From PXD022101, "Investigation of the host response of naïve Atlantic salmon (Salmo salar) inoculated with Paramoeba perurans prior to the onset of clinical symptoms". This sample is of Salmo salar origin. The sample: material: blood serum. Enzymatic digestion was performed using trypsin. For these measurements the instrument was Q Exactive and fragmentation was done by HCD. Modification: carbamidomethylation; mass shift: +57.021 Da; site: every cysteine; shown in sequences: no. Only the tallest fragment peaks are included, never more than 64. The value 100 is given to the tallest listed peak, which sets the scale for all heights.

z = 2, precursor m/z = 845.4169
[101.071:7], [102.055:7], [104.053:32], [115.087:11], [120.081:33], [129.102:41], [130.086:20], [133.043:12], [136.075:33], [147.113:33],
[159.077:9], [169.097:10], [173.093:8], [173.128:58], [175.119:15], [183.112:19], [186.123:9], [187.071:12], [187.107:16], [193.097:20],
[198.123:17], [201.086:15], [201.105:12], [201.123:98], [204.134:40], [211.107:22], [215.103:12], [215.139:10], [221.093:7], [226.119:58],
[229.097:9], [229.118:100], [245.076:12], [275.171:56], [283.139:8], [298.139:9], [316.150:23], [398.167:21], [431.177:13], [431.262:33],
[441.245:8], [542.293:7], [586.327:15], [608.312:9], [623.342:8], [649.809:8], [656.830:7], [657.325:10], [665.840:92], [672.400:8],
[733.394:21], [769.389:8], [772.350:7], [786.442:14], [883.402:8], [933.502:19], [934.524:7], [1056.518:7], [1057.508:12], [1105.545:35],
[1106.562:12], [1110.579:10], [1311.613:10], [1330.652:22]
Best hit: EVMPQGDFNLQGVAGK (0.99)
PTMs: none
Formula: C73H116N20O24S
Theoretical neutral mass: 1688.8192 Da
Precursor mass error: +0.0 ppm
Intensity explained: 65%
Cleavages seen: 10 of 15
Source protein: Lipocalin (LIPO, B5XB90)
Position in protein: 21-36
Precursor neutral mass: 1688.819 Da
Termini: one end was not made by the enzyme
Ions assigned: 229.12 b(2) | 201.12 a(2) | 665.84 y(13)++ | 226.12 internal PQ | 275.17 y(3) | 129.10 y(1)-H2O | 204.13 y(2) | 1105.55 y(11) | 431.26 y(5) | 120.08 Imm-F | 147.11 y(1) | 104.05 Imm-M | 211.11 b(2)-H2O | 1330.65 y(13) | 398.17 internal PQGD | 130.09 y(1)-NH3 | 933.50 y(9) | 198.12 internal PQ-CO | 187.11 y(2)-NH3 | 786.44 y(8) | 657.33 y(13)-NH3++ | 186.12 y(2)-H2O | 608.31 y(12)-H2O++ | 672.40 y(7) | 283.14 internal PQG | 542.29 y(6)-NH3 | 656.83 y(13)-H2O++ | 101.07 Imm-Q | 102.06 a(1)